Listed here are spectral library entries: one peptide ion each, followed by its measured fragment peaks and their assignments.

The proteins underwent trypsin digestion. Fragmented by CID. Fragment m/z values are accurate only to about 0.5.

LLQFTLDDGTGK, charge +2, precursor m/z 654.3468
355.21 -> I=86 b3, 401.42 -> I=105, 436.29 -> I=60, 477.31 -> I=274 y5, 478.43 -> I=60 y5 iso1, 502.34 -> I=77 b4, 515.21 -> I=77, 524.04 -> I=79,
532.57 -> I=448, 538.55 -> I=133, 541.39 -> I=534 y10 2+, 543.31 -> I=132, 545.23 -> I=55, 574.33 -> I=64 y6-H2O, 580.76 -> I=81, 581.62 -> I=58,
582.34 -> I=128, 584.02 -> I=55, 592.40 -> I=267 y6, 596.27 -> I=86, 611.01 -> I=305, 611.85 -> I=64, 620.41 -> I=97, 621.44 -> I=64,
631.82 -> I=84, 632.80 -> I=204, 636.32 -> I=555, 637.34 -> I=395, 642.23 -> I=249, 643.84 -> I=76, 645.22 -> I=1000 prec-H2O 2+, 646.10 -> I=327,
699.44 -> I=109 b6-NH3, 700.51 -> I=62 b6-NH3 iso1, 705.30 -> I=156 y7, 709.25 -> I=159, 716.64 -> I=134 b6, 730.89 -> I=62, 738.02 -> I=193, 739.25 -> I=58,
794.75 -> I=55, 801.51 -> I=83, 806.49 -> I=167 y8, 807.33 -> I=89 y8 iso1, 831.35 -> I=96 b7, 832.92 -> I=56, 841.39 -> I=74, 842.77 -> I=157,
843.38 -> I=75, 860.20 -> I=99, 873.90 -> I=58, 905.52 -> I=114, 906.85 -> I=122, 912.64 -> I=58, 936.33 -> I=70 y9-NH3, 953.37 -> I=501 y9,
954.57 -> I=125 y9 iso1, 1025.42 -> I=106, 1032.32 -> I=68, 1064.63 -> I=99, 1081.51 -> I=306 y10, 1082.61 -> I=75 y10 iso1, 1104.49 -> I=131 b10, 1117.37 -> I=122
Match confidence: confident, 99%

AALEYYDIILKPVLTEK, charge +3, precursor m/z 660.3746
211.09 -> I=13, 243.08 -> I=28, 256.19 -> I=11, 343.66 -> I=11, 357.32 -> I=10, 385.21 -> I=36 b4, 520.66 -> I=16, 524.71 -> I=13,
545.24 -> I=12, 548.32 -> I=21 b5, 577.64 -> I=42 y10 2+, 600.60 -> I=11, 607.17 -> I=38, 610.72 -> I=13, 613.21 -> I=647 y15 3+, 625.40 -> I=13,
632.05 -> I=11, 633.19 -> I=10, 635.08 -> I=34 y11 2+, 636.82 -> I=20 y16 3+, 638.81 -> I=19, 640.16 -> I=38, 641.68 -> I=15, 642.62 -> I=67,
643.44 -> I=27, 644.21 -> I=20, 645.28 -> I=12, 647.68 -> I=26 b11 2+, 648.49 -> I=15, 651.18 -> I=14, 686.50 -> I=70 y6, 711.71 -> I=12,
716.67 -> I=325 y12 2+, 784.11 -> I=11, 789.21 -> I=23 y13-H2O 2+, 798.22 -> I=1000 y13 2+, 799.08 -> I=19, 814.60 -> I=11, 817.72 -> I=12, 853.86 -> I=54,
862.78 -> I=918 y14 2+, 863.50 -> I=43, 869.32 -> I=14, 901.36 -> I=19, 919.29 -> I=736 y15 2+, 920.20 -> I=18, 954.86 -> I=47 y16 2+
Match confidence: confident, 99%

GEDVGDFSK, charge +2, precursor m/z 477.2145
159.04 -> I=68 a2, 187.05 -> I=266 b2, 188.14 -> I=15, 234.16 -> I=42 y2, 284.21 -> I=16, 296.36 -> I=18, 302.18 -> I=196 b3, 354.11 -> I=18,
356.44 -> I=14, 358.23 -> I=14, 370.09 -> I=43, 373.27 -> I=180 a4, 376.53 -> I=16, 381.25 -> I=97 y3, 383.14 -> I=21 b4-H2O, 384.25 -> I=20,
398.91 -> I=16, 401.20 -> I=435 b4, 402.32 -> I=30 b4 iso1, 404.64 -> I=13, 406.53 -> I=31, 416.17 -> I=27, 429.15 -> I=26, 433.08 -> I=53,
445.89 -> I=31, 446.92 -> I=17, 451.54 -> I=17, 455.08 -> I=54, 455.75 -> I=24, 456.56 -> I=27, 458.15 -> I=93 b5, 459.22 -> I=149,
460.12 -> I=107, 462.68 -> I=35, 464.66 -> I=66, 465.46 -> I=66, 466.10 -> I=18, 467.57 -> I=102, 468.40 -> I=726 prec-H2O 2+, 469.78 -> I=46,
470.71 -> I=176, 471.40 -> I=15, 489.03 -> I=16, 496.32 -> I=108 y4, 553.36 -> I=1000 y5, 554.40 -> I=186 y5 iso1, 555.29 -> I=19, 571.45 -> I=14,
573.25 -> I=46 b6, 599.33 -> I=17, 603.22 -> I=17, 639.29 -> I=23, 648.16 -> I=16, 652.38 -> I=249 y6, 653.50 -> I=48 y6 iso1, 670.61 -> I=14,
697.07 -> I=35, 703.22 -> I=24, 705.46 -> I=16, 720.24 -> I=34 b7, 749.38 -> I=19, 767.42 -> I=1000 y7, 768.46 -> I=243 y7 iso1, 807.45 -> I=47 b8
Match confidence: confident, 99%

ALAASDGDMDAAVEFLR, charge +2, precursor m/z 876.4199
332.10 -> I=133, 435.37 -> I=580 y3, 480.49 -> I=150, 501.69 -> I=144, 564.47 -> I=1000 y4, 565.42 -> I=235 y4 iso1, 602.28 -> I=233, 620.09 -> I=96,
639.39 -> I=362, 642.24 -> I=188, 663.50 -> I=354 y5, 664.69 -> I=58 y5 iso1, 719.64 -> I=232, 732.28 -> I=61, 734.55 -> I=120 y6, 750.57 -> I=136,
751.85 -> I=294, 784.22 -> I=218, 793.60 -> I=94, 795.22 -> I=200, 802.37 -> I=78, 803.85 -> I=426, 807.43 -> I=105, 824.06 -> I=187,
827.73 -> I=130, 844.75 -> I=68, 850.50 -> I=286, 853.15 -> I=202, 856.29 -> I=72, 858.24 -> I=446, 858.84 -> I=131, 867.60 -> I=437 prec-H2O 2+,
868.29 -> I=114, 878.81 -> I=159, 915.10 -> I=84, 920.56 -> I=153 y8, 921.72 -> I=71 y8 iso1, 947.24 -> I=81, 967.44 -> I=236, 986.52 -> I=314,
1003.66 -> I=132, 1017.65 -> I=112, 1018.40 -> I=210 b11, 1019.37 -> I=113 b11 iso1, 1027.65 -> I=149, 1047.87 -> I=225, 1051.74 -> I=237 y9, 1053.52 -> I=193,
1089.35 -> I=259, 1158.51 -> I=108, 1166.88 -> I=291 y10, 1171.77 -> I=88, 1188.43 -> I=678 b13, 1189.45 -> I=96 b13 iso1, 1210.41 -> I=132, 1223.56 -> I=96 y11,
1224.57 -> I=112, 1272.94 -> I=266, 1317.44 -> I=278, 1333.40 -> I=74, 1338.86 -> I=729 y12, 1366.84 -> I=210, 1577.41 -> I=157, 1578.75 -> I=94
Match confidence: confident, 99%

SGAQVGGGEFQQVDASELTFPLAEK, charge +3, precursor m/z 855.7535
344.26 -> I=81 b4, 443.33 -> I=92 b5 or y4-NH3, 557.37 -> I=319 y5, 558.40 -> I=154 y5 iso1, 579.37 -> I=66, 587.49 -> I=64, 599.34 -> I=71, 614.48 -> I=74,
672.01 -> I=123 b14-H2O 2+, 681.12 -> I=135 b14 2+, 694.84 -> I=73, 704.44 -> I=787 y6, 705.40 -> I=284 y6 iso1, 707.93 -> I=72, 710.34 -> I=75 y13 2+, 716.54 -> I=149 b15 2+,
725.37 -> I=79 b9-H2O, 740.44 -> I=112, 742.05 -> I=73, 743.42 -> I=70 b9, 798.19 -> I=76, 801.60 -> I=72, 802.81 -> I=74, 805.53 -> I=748 y7,
806.64 -> I=245 y7 iso1, 811.44 -> I=70, 815.41 -> I=192 b17-H2O 2+, 816.08 -> I=122, 817.56 -> I=66, 824.62 -> I=149 b17 2+, 828.17 -> I=87, 834.38 -> I=93,
836.72 -> I=287, 838.65 -> I=335 y15 2+, 843.92 -> I=128, 864.43 -> I=70, 881.32 -> I=303 b18 2+, 918.47 -> I=373 y8, 919.55 -> I=215 y8 iso1, 922.67 -> I=569 b19-H2O 2+,
923.40 -> I=81, 928.17 -> I=66, 931.73 -> I=1000 b19 2+, 932.54 -> I=142, 995.96 -> I=647 b20-H2O 2+ or y18-H2O 2+, 996.60 -> I=377, 997.23 -> I=84, 1005.45 -> I=86 y18 2+ or b20 2+,
1018.60 -> I=79 b11, 1019.59 -> I=98, 1047.43 -> I=151 y9, 1048.44 -> I=73 y9 iso1, 1053.62 -> I=215, 1054.28 -> I=71, 1062.13 -> I=74 y20 2+, 1103.00 -> I=142,
1134.68 -> I=114 y10, 1145.62 -> I=166 b23 2+, 1146.45 -> I=196 b12, 1147.60 -> I=104 b12 iso1, 1187.72 -> I=96 y11-H2O, 1245.68 -> I=121 b13, 1246.73 -> I=100 b13 iso1, 1431.69 -> I=128 b15
Match confidence: confident, 99%